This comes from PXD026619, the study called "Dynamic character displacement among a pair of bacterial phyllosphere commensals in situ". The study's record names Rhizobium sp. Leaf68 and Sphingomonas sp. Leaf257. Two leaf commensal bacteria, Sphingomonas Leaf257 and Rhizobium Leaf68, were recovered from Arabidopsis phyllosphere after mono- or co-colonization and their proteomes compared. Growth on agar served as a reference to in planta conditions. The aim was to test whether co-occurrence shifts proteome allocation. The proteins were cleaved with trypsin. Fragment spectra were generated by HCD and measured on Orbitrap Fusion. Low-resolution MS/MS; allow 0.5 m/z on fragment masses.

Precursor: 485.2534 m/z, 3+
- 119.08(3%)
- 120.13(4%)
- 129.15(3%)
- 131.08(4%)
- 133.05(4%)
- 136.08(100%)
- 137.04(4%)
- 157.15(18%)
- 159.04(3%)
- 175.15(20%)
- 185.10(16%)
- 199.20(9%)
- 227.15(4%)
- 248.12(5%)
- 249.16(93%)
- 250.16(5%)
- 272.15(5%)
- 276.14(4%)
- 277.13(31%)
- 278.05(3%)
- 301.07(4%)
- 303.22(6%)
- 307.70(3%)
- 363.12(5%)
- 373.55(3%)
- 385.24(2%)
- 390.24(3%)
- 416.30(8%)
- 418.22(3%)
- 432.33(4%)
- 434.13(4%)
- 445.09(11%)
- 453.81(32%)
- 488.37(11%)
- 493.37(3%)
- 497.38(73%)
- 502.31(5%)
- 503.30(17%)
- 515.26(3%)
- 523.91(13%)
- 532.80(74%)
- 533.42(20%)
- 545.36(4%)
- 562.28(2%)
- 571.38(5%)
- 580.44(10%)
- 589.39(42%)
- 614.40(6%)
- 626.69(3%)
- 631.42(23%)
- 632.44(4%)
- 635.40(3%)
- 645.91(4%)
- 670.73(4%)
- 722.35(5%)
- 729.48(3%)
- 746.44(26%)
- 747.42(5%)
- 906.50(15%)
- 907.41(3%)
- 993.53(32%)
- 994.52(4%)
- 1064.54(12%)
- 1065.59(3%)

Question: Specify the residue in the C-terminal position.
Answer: Arginine, R.

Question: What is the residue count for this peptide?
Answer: Number of residues: 12.

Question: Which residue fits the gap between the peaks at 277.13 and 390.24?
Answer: The match is leucine or isoleucine (L/I): gap 113.11, residue mass 113.08.

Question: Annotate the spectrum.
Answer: 136.08 is immonium Y, 157.15 is y1-18, 175.15 is y1, 249.16 is a2, 277.13 is b2, 303.22 is y2, 390.24 is b3, 416.30 is y3, 445.09 is y7-18^2 or y7-17^2, 453.81 is y7^2, 488.37 is y8-18^2, 497.38 is y8^2, 503.30 is y4, 523.91 is y9-18^2, 532.80 is y9^2, 580.44 is y10-18^2, 589.39 is y10^2, 614.40 is y5-17, 631.42 is y5, 632.44 is y5 M+1, 645.91 is y11^2, 746.44 is y6, 747.42 is y6 M+1, 906.50 is y7, 907.41 is y7 M+1, 993.53 is y8, 994.52 is y8 M+1, 1064.54 is y9, 1065.59 is y9 M+1

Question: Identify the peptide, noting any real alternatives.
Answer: YLIASC(+57.02)DQSLKR (99%)

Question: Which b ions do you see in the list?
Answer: b2 and b3.